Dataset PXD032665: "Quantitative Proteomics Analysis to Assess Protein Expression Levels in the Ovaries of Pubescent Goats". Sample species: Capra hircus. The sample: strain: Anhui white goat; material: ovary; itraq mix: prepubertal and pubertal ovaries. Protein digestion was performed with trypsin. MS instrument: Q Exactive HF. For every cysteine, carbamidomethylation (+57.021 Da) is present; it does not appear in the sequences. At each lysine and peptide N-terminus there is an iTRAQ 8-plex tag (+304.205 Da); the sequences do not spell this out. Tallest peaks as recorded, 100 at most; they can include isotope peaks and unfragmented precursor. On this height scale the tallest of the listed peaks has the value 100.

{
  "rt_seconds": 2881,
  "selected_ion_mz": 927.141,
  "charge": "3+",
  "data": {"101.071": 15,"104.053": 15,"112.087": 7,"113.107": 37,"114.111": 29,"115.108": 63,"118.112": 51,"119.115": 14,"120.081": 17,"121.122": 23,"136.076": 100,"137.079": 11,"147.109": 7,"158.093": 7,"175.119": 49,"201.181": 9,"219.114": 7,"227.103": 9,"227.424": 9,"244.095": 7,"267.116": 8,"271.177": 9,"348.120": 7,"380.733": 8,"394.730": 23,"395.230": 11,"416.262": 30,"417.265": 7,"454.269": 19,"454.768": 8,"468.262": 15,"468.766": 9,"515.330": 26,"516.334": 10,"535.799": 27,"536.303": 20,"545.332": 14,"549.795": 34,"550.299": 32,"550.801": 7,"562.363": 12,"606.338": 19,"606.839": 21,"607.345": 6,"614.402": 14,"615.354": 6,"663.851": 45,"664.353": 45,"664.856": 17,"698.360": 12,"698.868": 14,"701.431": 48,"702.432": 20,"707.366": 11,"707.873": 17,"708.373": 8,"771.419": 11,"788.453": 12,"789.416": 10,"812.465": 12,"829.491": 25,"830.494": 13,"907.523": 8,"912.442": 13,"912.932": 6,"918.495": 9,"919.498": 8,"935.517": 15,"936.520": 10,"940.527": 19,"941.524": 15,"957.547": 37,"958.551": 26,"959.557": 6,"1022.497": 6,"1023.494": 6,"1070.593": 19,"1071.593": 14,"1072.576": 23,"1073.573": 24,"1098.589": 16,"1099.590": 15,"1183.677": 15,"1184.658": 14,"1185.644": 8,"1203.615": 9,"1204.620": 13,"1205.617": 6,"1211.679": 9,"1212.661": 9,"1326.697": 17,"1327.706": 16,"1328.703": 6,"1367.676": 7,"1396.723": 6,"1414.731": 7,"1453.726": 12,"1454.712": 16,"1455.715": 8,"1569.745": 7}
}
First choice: TRPEFYLN(+0.98)SYMDQQSVVGAIR
How sure: 98%
Modifications: deamidation on N8
Calculated monoisotopic mass: 2778.3954 Da
Intensity explained: 84%
Cleavages seen: 16 of 20
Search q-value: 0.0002
Neutral mass: 2778.401 Da
Residues the ladder does not order: T1-R2, P3-E4, G18-I20
Explained peaks: 101.071 imm. Q, 104.053 imm. M, 112.087 imm. R-NH3, 113.107 reporter ion, 114.111 reporter ion, 115.108 reporter ion, 118.112 reporter ion, 119.115 reporter ion, 121.122 reporter ion, 136.076 imm. Y, 137.079 imm. Y 13C, 158.093 y1-NH3, 175.119 y1, 227.103 int. PE, 244.095 int. DQ, 271.177 y2-NH3, 394.730 b4++, 395.230 b4++ 13C, 416.262 y4, 417.265 y4 13C, 468.262 b5++, 468.766 b5++ 13C, 515.330 y5, 516.334 y5 13C, 545.332 b2-NH3, 549.795 b6++, 550.299 b6++ 13C, 550.801 b6++ 13C2, 562.363 b2, 606.338 b7++, 606.839 b7++ 13C, 607.345 b7++ 13C2, 614.402 y6, 663.851 b8++, 664.353 b8++ 13C, 664.856 b8++ 13C2, 698.360 b9-H2O++, 698.868 b9-NH3++, 701.431 y7, 702.432 y7 13C, 707.366 b9++, 707.873 b9++ 13C, 708.373 b9++ 13C2, 771.419 b4-NH3, 788.453 b4, 812.465 y8-NH3, 829.491 y8, 830.494 y8 13C, 918.495 b5-NH3, 919.498 b5-NH3 13C, 935.517 b5, 936.520 b5 13C, 940.527 y9-NH3, 941.524 y9-NH3 13C, 957.547 y9, 958.551 y9 13C, 959.557 y9 13C2, 1070.593 a6, 1071.593 a6 13C, 1072.576 y10, 1073.573 y10 13C, 1098.589 b6, 1099.590 b6 13C, 1183.677 a7, 1203.615 y11, 1204.620 y11 13C, 1205.617 y11 13C2, 1211.679 b7, 1326.697 b8, 1327.706 b8 13C, 1328.703 b8 13C2, 1396.723 b9-NH3, 1453.726 y13